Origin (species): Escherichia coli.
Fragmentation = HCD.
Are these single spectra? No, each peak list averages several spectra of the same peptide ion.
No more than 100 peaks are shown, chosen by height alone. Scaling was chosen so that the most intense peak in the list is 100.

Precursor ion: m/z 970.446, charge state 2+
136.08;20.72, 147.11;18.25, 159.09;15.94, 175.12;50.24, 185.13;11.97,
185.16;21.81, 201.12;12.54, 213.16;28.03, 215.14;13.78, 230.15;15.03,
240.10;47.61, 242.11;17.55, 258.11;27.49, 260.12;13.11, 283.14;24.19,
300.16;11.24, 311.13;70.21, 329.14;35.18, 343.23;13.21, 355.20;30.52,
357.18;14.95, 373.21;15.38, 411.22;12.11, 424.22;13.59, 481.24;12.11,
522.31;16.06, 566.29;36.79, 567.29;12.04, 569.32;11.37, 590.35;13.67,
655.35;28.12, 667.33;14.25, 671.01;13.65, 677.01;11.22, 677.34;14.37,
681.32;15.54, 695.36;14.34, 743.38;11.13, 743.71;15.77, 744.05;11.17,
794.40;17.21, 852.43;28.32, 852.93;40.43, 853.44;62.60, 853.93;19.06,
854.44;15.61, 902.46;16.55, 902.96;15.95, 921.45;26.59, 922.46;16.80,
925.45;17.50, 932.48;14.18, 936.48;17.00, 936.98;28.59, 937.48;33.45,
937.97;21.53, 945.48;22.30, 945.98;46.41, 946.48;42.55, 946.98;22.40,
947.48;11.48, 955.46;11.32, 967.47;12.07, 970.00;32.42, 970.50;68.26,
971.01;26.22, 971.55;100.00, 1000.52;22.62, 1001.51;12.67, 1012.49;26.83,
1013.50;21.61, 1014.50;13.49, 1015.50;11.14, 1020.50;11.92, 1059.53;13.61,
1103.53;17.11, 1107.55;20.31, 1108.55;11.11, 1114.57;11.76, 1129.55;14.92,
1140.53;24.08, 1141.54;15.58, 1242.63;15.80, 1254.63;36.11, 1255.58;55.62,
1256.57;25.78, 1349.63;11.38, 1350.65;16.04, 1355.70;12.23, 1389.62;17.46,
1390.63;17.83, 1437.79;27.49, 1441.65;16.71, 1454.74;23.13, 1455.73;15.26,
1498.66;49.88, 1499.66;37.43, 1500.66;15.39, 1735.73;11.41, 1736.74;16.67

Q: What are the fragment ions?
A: 175.12 y1+ +R | 566.29 y4+ +YLD | 681.32 y5+ +D | 794.40 y6+ +L | 925.45 y7+ +M | 1012.49 y8+ +S | 1140.53 y9+ +Q | 1441.65 y11+ +WD | 1498.66 y12+ +G | 258.11 b2+ +EQ | 329.14 b3+ +A | 240.10 b2-H2O+ | 311.13 b3-H2O+ | 424.22 b4-H2O+ | 481.24 b5-H2O+ | 136.08 imm(Y) | 159.09 imm(W) | 567.29 y4+ isotope | 1013.50 y8+ isotope | 1014.50 y8+ 2nd isotope | 1015.50 y8+ 3rd isotope | 1141.54 y9+ isotope | 1499.66 y12+ isotope | 1500.66 y12+ 2nd isotope

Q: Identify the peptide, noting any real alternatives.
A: EQALGWDQSMLDYLDR [0.99]

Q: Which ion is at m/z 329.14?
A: The peak at m/z 329.14 is b3+: the first 3 residues (EQA), charge 1+.

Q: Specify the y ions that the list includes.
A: y1, y4, y5, y6, y7, y8, y9, y11 and y12.

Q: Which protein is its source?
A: Uncharacterized protein YbiU (ybiU, P75791), residues 97 to 112.